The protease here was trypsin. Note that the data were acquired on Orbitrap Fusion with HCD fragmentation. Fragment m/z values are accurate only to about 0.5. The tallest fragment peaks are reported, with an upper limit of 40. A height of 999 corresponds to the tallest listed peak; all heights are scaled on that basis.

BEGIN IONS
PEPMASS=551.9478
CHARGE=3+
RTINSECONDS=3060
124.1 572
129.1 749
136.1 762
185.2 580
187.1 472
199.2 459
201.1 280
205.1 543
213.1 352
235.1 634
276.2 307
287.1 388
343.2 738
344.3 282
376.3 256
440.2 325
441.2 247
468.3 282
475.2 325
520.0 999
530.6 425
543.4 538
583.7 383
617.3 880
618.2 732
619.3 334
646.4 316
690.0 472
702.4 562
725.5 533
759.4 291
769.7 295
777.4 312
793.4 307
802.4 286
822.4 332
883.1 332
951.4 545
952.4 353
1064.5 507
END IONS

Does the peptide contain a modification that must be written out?
Yes. Modification entry: oxidation on M2.

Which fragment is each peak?
- 475.2: y4
- 822.4: y7
- 951.4: y8
- 1064.5: y9
- 646.4: y12²⁺
- 690.0: y13²⁺
- 725.5: y14²⁺
- 205.1: b2
- 276.2: b3
- 343.2: b8-H2O²⁺ or y3-NH3
- 952.4: y8 isotope

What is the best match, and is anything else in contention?
GM(ox)ASGAVIESFLDKGR
Estimated probability: 0.99

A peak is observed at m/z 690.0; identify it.
m/z: 690.0 | Ion: y13²⁺ | Description: the last 13 residues (SGAVIESFLDKGR), charge 2+